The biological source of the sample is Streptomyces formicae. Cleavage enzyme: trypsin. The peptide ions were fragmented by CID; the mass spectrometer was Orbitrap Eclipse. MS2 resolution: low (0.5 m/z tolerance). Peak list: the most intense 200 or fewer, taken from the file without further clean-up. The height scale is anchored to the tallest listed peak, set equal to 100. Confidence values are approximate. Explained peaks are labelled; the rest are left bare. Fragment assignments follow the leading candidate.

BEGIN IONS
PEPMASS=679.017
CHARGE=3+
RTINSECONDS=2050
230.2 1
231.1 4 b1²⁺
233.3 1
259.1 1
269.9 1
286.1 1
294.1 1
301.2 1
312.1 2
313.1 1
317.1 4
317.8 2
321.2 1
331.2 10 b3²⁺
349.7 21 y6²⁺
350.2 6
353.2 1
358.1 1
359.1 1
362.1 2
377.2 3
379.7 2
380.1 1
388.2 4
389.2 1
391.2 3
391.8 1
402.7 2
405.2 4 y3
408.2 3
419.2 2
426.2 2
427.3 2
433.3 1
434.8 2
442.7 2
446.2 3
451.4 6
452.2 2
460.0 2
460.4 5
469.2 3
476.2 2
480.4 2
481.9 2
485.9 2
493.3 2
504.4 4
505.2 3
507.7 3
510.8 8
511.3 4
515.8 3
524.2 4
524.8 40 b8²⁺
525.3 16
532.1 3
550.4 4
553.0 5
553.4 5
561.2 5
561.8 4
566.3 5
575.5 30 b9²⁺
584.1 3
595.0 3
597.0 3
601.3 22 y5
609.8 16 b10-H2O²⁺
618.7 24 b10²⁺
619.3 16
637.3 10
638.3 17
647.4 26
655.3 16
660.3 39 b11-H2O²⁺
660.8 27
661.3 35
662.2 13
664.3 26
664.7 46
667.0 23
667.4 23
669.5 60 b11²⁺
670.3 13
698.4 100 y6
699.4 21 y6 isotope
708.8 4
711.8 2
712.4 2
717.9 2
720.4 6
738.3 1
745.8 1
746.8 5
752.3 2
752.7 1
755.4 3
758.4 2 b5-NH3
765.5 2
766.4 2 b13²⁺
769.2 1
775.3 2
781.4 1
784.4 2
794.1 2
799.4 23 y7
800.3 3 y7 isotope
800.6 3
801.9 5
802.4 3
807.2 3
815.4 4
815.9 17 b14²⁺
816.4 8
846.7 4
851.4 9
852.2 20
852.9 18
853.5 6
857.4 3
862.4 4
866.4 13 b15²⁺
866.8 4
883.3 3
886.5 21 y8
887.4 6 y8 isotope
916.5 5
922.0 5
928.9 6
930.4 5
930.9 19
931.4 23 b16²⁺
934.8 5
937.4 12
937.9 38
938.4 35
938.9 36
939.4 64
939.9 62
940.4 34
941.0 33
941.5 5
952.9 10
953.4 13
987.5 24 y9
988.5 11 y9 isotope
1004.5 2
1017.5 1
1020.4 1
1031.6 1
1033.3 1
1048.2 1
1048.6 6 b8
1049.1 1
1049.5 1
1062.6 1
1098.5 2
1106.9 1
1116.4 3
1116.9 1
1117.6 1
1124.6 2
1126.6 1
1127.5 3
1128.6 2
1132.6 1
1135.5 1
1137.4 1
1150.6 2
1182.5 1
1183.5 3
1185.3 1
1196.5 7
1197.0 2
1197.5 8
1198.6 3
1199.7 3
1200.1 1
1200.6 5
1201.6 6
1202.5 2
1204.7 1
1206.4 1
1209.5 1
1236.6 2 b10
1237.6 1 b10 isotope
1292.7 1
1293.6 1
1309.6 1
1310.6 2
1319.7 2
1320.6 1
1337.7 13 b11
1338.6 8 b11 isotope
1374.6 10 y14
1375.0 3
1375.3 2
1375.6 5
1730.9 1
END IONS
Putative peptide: (+304.21)-RAEGGGSETSTPPVTER
ID confidence: secure
Calculated mass: 2034.0303 Da
Precursor neutral mass: 2034.029 Da
Stretches of unproven order: A2-E3, G4-E8